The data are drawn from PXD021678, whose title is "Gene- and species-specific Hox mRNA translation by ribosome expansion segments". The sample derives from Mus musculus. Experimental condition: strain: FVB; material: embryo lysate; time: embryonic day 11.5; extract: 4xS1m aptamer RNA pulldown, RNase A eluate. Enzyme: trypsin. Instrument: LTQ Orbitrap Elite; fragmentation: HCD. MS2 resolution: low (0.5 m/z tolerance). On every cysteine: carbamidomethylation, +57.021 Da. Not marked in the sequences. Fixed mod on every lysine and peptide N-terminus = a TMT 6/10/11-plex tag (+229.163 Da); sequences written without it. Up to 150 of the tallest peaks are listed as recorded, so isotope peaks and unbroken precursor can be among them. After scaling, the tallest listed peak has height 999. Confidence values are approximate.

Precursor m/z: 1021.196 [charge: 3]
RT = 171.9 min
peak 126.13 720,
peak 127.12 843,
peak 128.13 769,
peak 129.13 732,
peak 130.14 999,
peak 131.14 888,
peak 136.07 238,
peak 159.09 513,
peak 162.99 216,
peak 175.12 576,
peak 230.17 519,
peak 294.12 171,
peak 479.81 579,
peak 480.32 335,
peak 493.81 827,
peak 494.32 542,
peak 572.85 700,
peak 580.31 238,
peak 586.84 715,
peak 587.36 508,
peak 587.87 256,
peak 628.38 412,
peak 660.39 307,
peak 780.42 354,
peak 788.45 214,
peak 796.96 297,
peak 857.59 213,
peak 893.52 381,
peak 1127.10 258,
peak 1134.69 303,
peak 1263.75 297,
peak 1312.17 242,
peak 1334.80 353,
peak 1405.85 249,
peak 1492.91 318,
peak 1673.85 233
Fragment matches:
| m/z | ion |
|---|---|
| 175.12 | y1+ +R |
| 580.31 | y4+ +YIE |
| 780.42 | y6+ +AE |
| 893.52 | y7+ +L |
| 1134.69 | y9+ +QL |
| 1263.75 | y10+ +E |
| 1334.80 | y11+ +A |
| 1405.85 | y12+ +A |
| 1492.91 | y13+ +S |
| 294.12 | b1++ +K |
| 857.59 | b4+ +VGN |
| 493.81 | b5++ +E |
| 586.84 | b6++ +W |
| 660.39 | b7++ +M[Oxidation] |
| 136.07 | Imm-Y |
| 159.09 | Imm-W |
Best candidate: KVGNEWM[Oxidation]YSSAAEQLLAEYIER, 0.99
PTMs: oxidation on M7 | Theoretical neutral mass: 3060.5632 Da | Matched intensity: 37% | Bonds covered: 14 of 21 | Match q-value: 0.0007 | Observed mass: 3060.566 Da | Order not fixed by the main ion series: V2-N4, Y8-S9, Q14-L15, A17-E18, Y19-E21